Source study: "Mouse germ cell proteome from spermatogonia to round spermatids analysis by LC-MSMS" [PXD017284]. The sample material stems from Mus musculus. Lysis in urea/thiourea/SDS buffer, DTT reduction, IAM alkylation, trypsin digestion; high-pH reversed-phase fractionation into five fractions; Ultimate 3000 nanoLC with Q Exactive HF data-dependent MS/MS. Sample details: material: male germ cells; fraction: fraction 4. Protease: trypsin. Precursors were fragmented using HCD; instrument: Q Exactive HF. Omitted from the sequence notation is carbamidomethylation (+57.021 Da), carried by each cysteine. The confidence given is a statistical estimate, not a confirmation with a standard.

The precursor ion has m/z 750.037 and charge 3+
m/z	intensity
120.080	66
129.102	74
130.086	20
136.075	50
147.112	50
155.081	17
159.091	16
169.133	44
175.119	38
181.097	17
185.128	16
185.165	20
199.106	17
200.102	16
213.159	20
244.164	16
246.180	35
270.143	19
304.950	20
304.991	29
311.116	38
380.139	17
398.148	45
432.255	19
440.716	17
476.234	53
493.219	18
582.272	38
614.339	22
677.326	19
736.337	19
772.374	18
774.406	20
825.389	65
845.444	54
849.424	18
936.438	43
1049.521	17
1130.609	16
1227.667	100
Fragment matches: 129.102 y1-H2O, 476.234 b9-H2O++, 147.112 y1, 136.075 Y immonium, 936.438 y9, 246.180 y2, 130.086 y1-NH3, 677.326 y6, 1049.521 y10, 440.716 b8-H2O++, 200.102 b2
Peptide candidates:
1. QAEVLGYHAMVLSTAMQGDVK (0.90)
Modifications: none | Bond coverage: 6 of 20 | Taxon: Mus musculus | Neutral mass: 2247.089 Da